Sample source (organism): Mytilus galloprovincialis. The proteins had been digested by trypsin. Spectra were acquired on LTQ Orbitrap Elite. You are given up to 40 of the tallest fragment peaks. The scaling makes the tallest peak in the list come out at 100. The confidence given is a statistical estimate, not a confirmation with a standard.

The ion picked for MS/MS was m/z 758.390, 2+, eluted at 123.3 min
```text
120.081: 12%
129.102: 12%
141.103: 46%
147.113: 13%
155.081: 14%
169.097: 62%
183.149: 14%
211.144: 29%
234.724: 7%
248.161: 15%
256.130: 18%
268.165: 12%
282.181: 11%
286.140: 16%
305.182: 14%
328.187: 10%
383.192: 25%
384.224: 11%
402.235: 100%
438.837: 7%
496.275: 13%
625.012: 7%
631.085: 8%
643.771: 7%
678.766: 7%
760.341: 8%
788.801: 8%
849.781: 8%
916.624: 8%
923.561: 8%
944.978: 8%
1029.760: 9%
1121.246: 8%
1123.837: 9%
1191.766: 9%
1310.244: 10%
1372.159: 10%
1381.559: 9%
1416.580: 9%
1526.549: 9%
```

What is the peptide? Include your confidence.
#1 LPAVDLFENDPGTK 0.99

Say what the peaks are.
- F immonium, 120.081
- y1-H2O, 129.102
- y1, 147.113
- a2, 183.149
- b2, 211.144
- y2, 248.161
- int. PGT, 256.130
- int. PAV, 268.165
- b3, 282.181
- int. AVD, 286.140
- y3, 305.182
- int. VDL, 328.187
- int. PAVD, 383.192
- y4-H2O, 384.224
- y4, 402.235
- b5, 496.275
- y7, 760.341